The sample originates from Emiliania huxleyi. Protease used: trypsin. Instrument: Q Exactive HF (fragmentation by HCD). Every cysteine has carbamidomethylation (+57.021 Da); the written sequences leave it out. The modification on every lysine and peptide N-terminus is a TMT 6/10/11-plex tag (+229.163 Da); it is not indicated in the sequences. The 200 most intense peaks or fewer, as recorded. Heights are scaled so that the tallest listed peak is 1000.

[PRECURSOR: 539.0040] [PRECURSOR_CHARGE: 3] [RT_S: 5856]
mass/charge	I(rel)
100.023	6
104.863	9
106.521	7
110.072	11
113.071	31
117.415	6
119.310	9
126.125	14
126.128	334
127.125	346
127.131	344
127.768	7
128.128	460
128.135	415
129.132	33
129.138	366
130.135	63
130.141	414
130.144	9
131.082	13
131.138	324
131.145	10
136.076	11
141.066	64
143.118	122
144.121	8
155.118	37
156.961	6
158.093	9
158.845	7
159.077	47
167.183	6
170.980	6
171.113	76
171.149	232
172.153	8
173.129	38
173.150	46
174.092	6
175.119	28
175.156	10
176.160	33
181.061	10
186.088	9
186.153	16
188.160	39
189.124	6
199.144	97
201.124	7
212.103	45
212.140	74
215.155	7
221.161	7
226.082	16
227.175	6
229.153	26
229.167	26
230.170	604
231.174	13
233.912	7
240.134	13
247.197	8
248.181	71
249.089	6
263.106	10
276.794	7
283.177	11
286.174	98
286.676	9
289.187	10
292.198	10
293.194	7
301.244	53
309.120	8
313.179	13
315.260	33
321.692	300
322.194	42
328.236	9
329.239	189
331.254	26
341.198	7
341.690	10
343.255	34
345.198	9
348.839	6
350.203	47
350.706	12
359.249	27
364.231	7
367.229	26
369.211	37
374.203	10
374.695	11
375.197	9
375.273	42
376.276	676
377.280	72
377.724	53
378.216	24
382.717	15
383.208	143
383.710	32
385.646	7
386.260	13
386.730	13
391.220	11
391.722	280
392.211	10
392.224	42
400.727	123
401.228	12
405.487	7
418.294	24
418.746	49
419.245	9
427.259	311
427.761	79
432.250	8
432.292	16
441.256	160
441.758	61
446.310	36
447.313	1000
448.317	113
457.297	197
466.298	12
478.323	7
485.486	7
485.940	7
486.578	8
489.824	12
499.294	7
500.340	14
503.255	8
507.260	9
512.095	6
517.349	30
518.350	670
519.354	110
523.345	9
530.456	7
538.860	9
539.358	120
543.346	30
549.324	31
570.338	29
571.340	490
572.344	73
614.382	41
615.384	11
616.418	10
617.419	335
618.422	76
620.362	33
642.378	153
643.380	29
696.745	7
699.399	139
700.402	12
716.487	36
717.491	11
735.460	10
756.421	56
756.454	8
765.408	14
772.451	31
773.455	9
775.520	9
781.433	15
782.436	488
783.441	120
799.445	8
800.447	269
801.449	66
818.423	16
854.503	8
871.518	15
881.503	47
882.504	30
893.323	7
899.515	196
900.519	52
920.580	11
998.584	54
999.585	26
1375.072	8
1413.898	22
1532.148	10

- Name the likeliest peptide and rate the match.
  VQNAGTVVVAAK
Match confidence: 0.99

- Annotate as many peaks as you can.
  tag reporter (126.13), tag reporter (126.13), tag reporter (127.13), tag reporter (127.13), tag reporter (128.13), tag reporter (128.14), tag reporter (129.13), tag reporter (129.14), tag reporter (130.14), tag reporter (130.14), tag reporter (130.14), internal-GT-28 (131.08), tag reporter (131.14), tag reporter (131.15), internal-GT-18 (141.07), internal-VA-28 (143.12), internal-VA-28 iso1 (144.12), internal-NA-28 (158.09), internal-GT (159.08), internal-VA (171.11), internal-VV-28 (171.15), internal-VV-28 iso1 (172.15), internal-TV-28 (173.13), internal-NA (186.09), internal-VV (199.14), internal-TV (201.12), intact tag (230.17), intact tag iso1 (231.17), a1 (301.24), b1 (329.24), y1-17 (359.25), y1 (376.28), y1 iso1 (377.28), y2 (447.31), y2 iso1 (448.32), b2 (457.30), y3-18 (500.34), y3 (518.35), y3 iso1 (519.35), a3 (543.35), b3 (571.34), b3 iso1 (572.34), a4 (614.38), a4 iso1 (615.38), y4 (617.42), y4 iso1 (618.42), b4 (642.38), b4 iso1 (643.38), b5 (699.40), b5 iso1 (700.40), y5 (716.49), y5 iso1 (717.49), a6 (772.45), a6 iso1 (773.46), b6-18 (782.44), b6-18 iso1 (783.44), b6 (800.45), b6 iso1 (801.45), a7 (871.52), b7-18 (881.50), b7-18 iso1 (882.50), b7 (899.52), b7 iso1 (900.52), b8 (998.58), b8 iso1 (999.59)

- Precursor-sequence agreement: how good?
  Taking 539.0030 as the calculated m/z, the error equals +1.9 ppm.

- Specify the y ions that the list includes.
  y1, y2, y3, y4 and y5.

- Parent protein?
  Malate dehydrogenase (EMIHUDRAFT_448597, R1B7T2), residues 218 to 229; number of other genes with the same peptide: 1.